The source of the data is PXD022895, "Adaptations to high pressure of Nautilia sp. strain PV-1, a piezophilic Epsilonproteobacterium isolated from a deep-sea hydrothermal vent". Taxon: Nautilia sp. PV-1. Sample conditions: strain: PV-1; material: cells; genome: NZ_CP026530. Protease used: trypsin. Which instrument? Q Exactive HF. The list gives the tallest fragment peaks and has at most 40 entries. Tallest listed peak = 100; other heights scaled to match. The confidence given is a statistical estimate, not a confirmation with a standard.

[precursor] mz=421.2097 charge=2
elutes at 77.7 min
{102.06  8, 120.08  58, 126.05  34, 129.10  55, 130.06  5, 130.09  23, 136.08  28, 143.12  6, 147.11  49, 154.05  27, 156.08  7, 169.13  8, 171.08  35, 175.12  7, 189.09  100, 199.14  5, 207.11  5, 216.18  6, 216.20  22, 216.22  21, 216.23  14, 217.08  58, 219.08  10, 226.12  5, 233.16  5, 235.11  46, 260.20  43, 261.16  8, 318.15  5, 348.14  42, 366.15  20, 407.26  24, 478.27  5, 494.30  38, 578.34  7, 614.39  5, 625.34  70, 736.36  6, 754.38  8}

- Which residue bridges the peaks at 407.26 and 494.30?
  The gap comes to 87.04. The residue that fits is serine (S), residue mass 87.03.

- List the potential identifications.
  SEMSFLK - 99%

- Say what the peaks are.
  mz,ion
189.09,a2
625.34,y5
120.08,imm F
217.08,b2
129.10,y1-H2O
147.11,y1
235.11,int SF
260.20,y2
348.14,int MSF-H2O
494.30,y4
407.26,y3
130.09,y1-NH3
366.15,int MSF
219.08,int MS
102.06,imm E
754.38,y6
736.36,y6-H2O
207.11,int SF-CO